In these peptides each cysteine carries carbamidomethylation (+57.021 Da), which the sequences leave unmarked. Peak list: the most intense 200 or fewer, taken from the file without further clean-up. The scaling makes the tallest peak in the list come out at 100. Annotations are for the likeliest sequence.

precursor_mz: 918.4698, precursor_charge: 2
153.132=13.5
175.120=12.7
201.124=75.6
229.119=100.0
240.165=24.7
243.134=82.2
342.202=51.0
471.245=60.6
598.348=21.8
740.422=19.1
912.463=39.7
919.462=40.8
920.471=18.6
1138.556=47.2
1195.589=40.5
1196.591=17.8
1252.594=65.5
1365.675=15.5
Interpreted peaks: y1 +K[Label:13C(6)] (153.132); y2 +S (240.165); y6 (598.348); y8 +AA (740.422); y10 +GD (912.463); y12 +PE (1138.556); y13 +G (1195.589); y14 +G (1252.594); y15 +L (1365.675); b2 +DI (229.119); b3 +L (342.202); b4 +E (471.245); a2 (201.124); int. LE (243.134); y13 M+1 (1196.591)
Candidate: DILELGGPEGDAASGTISK[Label:13C(6)]
Confidence in the match: 99%
Other contenders: n/a
Modified residues: a heavy SILAC label on K19 | Elemental formula: C71[13C]6H128N20O31 | Mass error: -0.3 ppm | Matched intensity: 90% | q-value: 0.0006

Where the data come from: Sample origin: Mus musculus. The sample: material: embryonic stem cells; silac mix: Tet1 FLAG IP (light) vs empty vector IP (heavy). Digested with trypsin. Run on LTQ Orbitrap Velos, fragmented with HCD.